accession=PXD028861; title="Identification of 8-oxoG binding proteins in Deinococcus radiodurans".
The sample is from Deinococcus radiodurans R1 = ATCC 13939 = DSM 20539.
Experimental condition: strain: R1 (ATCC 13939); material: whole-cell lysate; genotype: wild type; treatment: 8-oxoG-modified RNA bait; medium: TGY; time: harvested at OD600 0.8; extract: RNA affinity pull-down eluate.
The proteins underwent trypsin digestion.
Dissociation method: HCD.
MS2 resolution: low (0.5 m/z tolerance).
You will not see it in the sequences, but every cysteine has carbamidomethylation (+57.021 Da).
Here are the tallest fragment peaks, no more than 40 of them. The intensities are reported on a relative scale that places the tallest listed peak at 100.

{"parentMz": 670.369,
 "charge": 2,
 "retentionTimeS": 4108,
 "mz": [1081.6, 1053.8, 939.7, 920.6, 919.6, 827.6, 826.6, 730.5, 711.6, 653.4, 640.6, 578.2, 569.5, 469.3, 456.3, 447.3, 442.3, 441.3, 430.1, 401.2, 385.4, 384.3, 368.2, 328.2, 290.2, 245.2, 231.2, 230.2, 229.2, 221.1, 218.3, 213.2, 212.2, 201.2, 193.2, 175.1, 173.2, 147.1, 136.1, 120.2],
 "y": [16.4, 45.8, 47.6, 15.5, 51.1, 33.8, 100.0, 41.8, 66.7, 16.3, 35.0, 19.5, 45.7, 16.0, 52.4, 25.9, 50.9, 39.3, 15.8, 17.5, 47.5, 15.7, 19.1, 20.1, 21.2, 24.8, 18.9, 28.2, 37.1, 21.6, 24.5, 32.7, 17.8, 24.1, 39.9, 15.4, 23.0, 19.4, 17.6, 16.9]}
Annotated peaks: 175.1 (y1 +R) | 385.4 (y3 +PL) | 456.3 (y4 +A) | 569.5 (y5 +L) | 640.6 (y6 +A) | 711.6 (y7 +A) | 826.6 (y8 +D) | 939.7 (y9 +L) | 1053.8 (y10 +N) | 401.2 (b4) | 384.3 (b4-NH3) | 827.6 (y8 iso1)
Leading candidate: TGQNLDAALAPLR (very high)
Modified residues: none; Theoretical neutral mass: 1338.7256 Da; Protein match: Acetyl-coenzyme A carboxylase carboxyl transferase subunit alpha (accA, Q9RV16); Residues: 26-38; Observed mass: 1338.723 Da